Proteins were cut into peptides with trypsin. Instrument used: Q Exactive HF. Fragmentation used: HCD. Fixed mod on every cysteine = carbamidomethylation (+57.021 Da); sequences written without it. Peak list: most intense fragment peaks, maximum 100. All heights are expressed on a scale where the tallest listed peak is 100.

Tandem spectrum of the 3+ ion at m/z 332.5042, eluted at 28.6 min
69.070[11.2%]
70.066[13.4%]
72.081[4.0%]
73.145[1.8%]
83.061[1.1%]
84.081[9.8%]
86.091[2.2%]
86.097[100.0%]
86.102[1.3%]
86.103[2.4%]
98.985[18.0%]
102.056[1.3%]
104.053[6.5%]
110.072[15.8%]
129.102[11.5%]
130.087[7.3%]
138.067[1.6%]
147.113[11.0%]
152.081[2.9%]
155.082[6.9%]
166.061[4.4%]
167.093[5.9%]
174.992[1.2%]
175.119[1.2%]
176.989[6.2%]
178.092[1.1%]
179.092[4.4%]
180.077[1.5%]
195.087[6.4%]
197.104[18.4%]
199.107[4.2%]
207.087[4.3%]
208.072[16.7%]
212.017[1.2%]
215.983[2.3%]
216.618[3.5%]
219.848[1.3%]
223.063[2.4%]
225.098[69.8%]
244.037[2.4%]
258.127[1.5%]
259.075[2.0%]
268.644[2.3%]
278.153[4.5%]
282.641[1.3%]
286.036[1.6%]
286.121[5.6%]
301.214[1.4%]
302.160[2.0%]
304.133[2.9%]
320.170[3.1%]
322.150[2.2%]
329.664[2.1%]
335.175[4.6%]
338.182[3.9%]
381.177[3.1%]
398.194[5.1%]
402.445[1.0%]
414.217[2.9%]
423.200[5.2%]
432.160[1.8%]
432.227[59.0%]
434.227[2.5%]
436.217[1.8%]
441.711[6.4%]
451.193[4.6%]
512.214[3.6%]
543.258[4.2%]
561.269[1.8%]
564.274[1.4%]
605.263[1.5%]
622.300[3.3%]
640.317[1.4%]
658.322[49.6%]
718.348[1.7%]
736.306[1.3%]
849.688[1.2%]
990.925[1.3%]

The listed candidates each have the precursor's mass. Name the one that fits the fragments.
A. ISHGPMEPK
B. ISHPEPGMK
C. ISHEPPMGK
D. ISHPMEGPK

ISHPEPGMK, option B. The b and y ion matches total 6 for A, 14 for B, 11 for C and 7 for D.

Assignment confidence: almost certain
What each peak is: immonium P = 70.066; immonium K-NH3 = 84.081; immonium L/I = 86.097; immonium E = 102.056; immonium M = 104.053; immonium H = 110.072; y(1)-H2O = 129.102; y(1)-NH3 = 130.087; y(1) = 147.113; internal PG = 155.082; internal SH-CO = 197.104; internal SH-H2O = 207.087; y(4)(2+) = 216.618; internal SH = 225.098; y(2) = 278.153; b(5)(2+) = 282.641; internal PGM = 286.121; b(3)-H2O = 320.170; internal SHP = 322.150; y(6)(2+) = 329.664; y(3) = 335.175; b(3) = 338.182; internal PEPG = 381.177; y(7)(2+) = 398.194; y(4)-H2O = 414.217; y(4) = 432.227; y(8)(2+) = 441.711; internal SHPE = 451.193; internal PEPGM = 512.214; y(5)-H2O = 543.258; y(5) = 561.269; b(5) = 564.274; y(6)-H2O = 640.317; y(6) = 658.322; b(7) = 718.348